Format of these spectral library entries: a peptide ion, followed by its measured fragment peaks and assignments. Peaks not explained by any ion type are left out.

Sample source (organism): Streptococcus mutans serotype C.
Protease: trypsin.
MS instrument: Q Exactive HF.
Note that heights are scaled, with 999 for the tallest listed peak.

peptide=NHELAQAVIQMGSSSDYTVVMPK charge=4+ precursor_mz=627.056
764.3678,999 b7+;244.1648,886 y2+;863.4352,616 b8+;375.2013,410 y3+;565.2731,396 b5+;
674.3839,305 y6+;242.1496,304 int. IQ;474.2719,260 y4+;693.3205,248 b6+;463.2510,235 int. YTVV;
381.1516,231 b3+;201.1231,229 int. TV;494.2350,221 b4+;573.3426,132 y5+;173.1286,129 int. TV-CO;
226.1550,128 y2-H2O+;252.1079,126 b2+;976.5032,118 b9+;382.6849,111 b7++;846.4135,108 b8-NH3+
ID confidence: almost certain, 98%